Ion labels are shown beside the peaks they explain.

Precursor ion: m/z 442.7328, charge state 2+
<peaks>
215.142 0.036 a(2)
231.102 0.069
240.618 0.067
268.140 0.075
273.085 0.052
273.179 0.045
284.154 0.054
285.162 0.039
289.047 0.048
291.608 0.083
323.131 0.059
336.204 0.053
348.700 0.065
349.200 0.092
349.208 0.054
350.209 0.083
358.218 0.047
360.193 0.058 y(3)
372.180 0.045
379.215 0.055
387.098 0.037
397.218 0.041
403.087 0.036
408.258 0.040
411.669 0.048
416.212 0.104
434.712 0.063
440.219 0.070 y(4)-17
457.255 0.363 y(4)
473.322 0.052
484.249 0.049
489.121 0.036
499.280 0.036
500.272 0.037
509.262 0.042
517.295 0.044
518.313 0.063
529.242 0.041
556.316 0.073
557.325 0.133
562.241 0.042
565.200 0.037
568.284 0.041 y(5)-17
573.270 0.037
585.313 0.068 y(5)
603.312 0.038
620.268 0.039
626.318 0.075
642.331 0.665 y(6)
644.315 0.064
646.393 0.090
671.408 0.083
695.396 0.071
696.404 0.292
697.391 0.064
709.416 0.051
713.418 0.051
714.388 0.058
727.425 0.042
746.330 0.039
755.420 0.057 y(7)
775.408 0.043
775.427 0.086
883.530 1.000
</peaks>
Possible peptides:
  ELGQPNAR 99%
PTMs: none
Calculated mass: 883.4512 Da
Precursor mass error: -0.1 ppm
Explained intensity: 24%
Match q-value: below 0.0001
Neutral mass: 883.451 Da
Order not shown by the fragments: N6-R8

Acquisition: Species sampled: Caulobacter vibrioides NA1000. The digestion used trypsin. Spectrometer: timsTOF Pro.